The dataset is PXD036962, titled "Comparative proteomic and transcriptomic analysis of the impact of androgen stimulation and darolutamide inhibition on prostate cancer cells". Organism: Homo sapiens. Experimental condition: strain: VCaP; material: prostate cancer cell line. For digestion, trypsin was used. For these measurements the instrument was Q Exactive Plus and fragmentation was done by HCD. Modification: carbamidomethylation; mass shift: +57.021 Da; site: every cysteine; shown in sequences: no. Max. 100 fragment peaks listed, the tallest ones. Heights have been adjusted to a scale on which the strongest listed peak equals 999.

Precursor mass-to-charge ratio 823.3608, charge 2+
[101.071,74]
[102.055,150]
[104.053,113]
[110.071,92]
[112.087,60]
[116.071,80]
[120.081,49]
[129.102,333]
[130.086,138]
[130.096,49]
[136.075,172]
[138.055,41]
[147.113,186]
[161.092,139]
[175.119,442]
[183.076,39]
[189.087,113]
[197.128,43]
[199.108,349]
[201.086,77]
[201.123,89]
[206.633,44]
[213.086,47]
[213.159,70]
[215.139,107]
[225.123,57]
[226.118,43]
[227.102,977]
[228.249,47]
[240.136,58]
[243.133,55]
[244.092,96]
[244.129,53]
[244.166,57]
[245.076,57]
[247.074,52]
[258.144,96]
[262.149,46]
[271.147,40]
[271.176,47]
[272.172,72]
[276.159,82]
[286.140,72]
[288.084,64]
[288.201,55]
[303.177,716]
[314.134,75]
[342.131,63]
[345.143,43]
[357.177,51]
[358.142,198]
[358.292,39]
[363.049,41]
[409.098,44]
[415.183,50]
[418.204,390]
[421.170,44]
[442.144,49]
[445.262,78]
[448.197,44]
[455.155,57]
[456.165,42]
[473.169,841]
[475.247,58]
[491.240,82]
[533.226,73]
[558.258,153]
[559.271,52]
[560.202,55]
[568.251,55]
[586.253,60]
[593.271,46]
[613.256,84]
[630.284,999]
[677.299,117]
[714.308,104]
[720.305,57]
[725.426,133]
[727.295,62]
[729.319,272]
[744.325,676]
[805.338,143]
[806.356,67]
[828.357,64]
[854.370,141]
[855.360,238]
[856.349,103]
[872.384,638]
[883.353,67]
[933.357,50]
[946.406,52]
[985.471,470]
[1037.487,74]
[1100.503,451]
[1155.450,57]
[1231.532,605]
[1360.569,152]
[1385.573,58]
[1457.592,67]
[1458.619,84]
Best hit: TSPEMDIQNPDDGAR [almost certain]
Mods: none
Chemical formula: C65H104N20O28S
Calculated mass: 1644.7050 Da
Mass error: +1.3 ppm
Share of listed intensity explained: 69%
Bonds covered: 12 of 14
Protein: Proliferation marker protein Ki-67 (MKI67, P46013)
Peak identities: 101.071 [Q immonium], 102.055 [E immonium], 104.053 [M immonium], 112.087 [R-17 immonium], 161.092 [a2], 175.119 [y1], 189.087 [b2], 199.108 [int PE-28], 213.086 [int PD], 227.102 [int PE], 244.092 [int DGA], 247.074 [int MD], 258.144 [a3], 286.140 [b3], 288.084 [int DDG], 303.177 [y3], 314.134 [int SPE], 357.177 [int DIQ], 358.142 [int PEM], 415.183 [b4], 418.204 [y4], 473.169 [int PEMD], 533.226 [y5], 586.253 [int PEMDI], 613.256 [y6-17], 630.284 [y6], 714.308 [int PEMDIQ], 720.305 [y13-18^2+], 727.295 [y7-17], 729.319 [y13^2+], 744.325 [y7], 854.370 [y8-18], 855.360 [y8-17], 872.384 [y8], 985.471 [y9], 1100.503 [y10], 1231.532 [y11], 1360.569 [y12]